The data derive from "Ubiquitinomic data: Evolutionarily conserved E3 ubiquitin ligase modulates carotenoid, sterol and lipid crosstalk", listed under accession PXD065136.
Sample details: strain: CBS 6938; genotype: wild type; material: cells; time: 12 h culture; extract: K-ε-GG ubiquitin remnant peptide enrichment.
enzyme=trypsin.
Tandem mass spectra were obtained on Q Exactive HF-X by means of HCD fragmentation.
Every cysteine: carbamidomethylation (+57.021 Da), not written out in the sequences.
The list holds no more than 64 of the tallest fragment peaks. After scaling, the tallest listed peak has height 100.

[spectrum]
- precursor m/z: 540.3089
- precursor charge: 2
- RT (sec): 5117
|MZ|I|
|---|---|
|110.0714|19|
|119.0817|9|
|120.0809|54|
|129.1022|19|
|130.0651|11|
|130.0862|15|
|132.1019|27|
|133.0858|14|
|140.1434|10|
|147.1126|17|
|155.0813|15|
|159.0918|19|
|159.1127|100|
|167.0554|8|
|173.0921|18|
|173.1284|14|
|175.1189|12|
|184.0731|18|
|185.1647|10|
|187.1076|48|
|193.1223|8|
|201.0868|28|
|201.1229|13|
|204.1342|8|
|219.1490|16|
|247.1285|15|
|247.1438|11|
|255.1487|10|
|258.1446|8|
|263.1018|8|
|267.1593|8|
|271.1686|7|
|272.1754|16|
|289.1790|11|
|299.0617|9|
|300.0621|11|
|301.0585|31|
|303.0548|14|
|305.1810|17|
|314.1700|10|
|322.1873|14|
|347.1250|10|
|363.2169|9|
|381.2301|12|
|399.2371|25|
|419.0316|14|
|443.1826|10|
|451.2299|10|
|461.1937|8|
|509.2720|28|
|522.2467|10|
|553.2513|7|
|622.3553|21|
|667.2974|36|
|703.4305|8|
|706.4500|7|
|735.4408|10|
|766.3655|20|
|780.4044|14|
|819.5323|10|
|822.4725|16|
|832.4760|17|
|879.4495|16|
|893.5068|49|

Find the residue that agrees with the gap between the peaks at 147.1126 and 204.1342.
The separation is 57.0216, consistent with glycine (G) at residue mass 57.0215.

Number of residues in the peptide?
Number of residues: 11.

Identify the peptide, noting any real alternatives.
SVASLLGFTGK 99%

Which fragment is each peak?
120.0809 imm F, 129.1022 y1-H2O+, 130.0862 y1-NH3+, 147.1126 y1+, 159.1127 a2+, 187.1076 b2+, 204.1342 y2+, 258.1446 b3+, 305.1810 y3+, 509.2720 y5+, 622.3553 y6+, 735.4408 y7+, 822.4725 y8+, 893.5068 y9+

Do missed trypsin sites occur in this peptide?
None were missed.